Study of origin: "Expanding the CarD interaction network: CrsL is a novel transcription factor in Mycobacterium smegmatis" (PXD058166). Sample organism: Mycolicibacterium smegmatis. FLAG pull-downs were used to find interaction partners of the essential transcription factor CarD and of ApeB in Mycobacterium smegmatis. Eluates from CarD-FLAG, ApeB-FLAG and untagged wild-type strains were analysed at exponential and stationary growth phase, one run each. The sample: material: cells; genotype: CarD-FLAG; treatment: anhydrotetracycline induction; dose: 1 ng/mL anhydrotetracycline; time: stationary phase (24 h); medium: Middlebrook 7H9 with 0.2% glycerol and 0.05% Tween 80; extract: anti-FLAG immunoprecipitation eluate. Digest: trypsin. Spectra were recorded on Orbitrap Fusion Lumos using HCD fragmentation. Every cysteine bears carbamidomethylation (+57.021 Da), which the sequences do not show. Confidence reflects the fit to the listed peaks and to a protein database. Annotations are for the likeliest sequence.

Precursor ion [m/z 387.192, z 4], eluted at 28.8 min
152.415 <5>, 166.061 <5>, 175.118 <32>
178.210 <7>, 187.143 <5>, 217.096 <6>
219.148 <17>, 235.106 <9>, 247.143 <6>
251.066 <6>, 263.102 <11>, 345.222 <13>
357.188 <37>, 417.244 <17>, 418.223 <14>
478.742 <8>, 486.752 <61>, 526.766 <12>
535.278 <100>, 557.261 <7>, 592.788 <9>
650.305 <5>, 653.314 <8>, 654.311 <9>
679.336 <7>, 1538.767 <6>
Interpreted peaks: 175.118 (y(1)+ +R) | 417.244 (y(3)+ +IE) | 679.336 (y(5)+ +FD) | 418.223 (y(6)++ +R) | 486.752 (y(7)++ +H) | 535.278 (y(8)++ +P) | 357.188 (y(8)+++) | 592.788 (y(9)++ +D) | 650.305 (y(10)++ +D) | 247.143 (b(2)+ +VF) | 526.766 (y(8)-NH3++) | 219.148 (a(2)+) | 235.106 (FD-CO internal) | 263.102 (FD internal) | 653.314 (PHRFD internal)
Top candidate: VFDDPHRFDIER
Certainty: very high
Monoisotopic mass: 1544.7372 Da
Share of listed intensity explained: 82%
Cleavages seen: 8 of 11
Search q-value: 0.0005
Precursor neutral mass: 1544.739 Da